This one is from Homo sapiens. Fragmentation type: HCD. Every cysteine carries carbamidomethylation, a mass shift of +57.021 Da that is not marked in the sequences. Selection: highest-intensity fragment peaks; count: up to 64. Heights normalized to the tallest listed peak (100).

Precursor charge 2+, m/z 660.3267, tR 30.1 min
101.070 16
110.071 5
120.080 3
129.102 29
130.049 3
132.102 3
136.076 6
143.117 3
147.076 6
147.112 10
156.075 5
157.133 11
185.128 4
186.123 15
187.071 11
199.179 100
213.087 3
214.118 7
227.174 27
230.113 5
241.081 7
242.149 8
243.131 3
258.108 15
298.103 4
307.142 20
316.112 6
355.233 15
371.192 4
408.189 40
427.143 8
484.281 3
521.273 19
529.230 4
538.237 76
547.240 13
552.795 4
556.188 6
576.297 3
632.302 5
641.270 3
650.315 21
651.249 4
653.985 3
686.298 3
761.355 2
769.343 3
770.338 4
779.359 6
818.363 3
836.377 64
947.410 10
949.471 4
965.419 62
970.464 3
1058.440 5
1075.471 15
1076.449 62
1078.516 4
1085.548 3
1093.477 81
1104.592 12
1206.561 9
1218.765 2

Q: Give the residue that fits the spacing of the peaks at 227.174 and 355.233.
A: gap=128.059; residue=glutamine (Q); residue mass=128.059

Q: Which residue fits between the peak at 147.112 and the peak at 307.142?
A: Observed difference: 160.030. Matching residue: cysteine (C) with carbamidomethylation. Residue mass: 160.031.

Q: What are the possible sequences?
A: LIQEGEEITCK (confidence 99%)

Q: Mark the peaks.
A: 147.112 is y1 | 307.142 is y2 | 408.189 is y3 | 521.273 is y4 | 650.315 is y5 | 779.359 is y6 | 836.377 is y7 | 965.419 is y8 | 1093.477 is y9 | 547.240 is y9²⁺ | 1206.561 is y10 | 227.174 is b2 | 355.233 is b3 | 129.102 is y1-H2O | 632.302 is y5-H2O | 818.363 is y7-H2O | 947.410 is y8-H2O | 1075.471 is y9-H2O | 1076.449 is y9-NH3 | 538.237 is y9-H2O²⁺ | 199.179 is a2 | 187.071 is EG internal | 230.113 is QE-CO internal | 242.149 is IQ internal | 243.131 is EI internal | 258.108 is QE internal | 298.103 is EGE-H2O internal | 316.112 is EGE internal | 371.192 is IQE internal | 101.070 is Q immonium

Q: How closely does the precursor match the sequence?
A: The m/z calculates to 660.3292, so the error is -3.8 ppm.

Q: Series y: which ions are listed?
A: y1, y2, y3, y4, y5, y6, y7, y8, y9 and y10.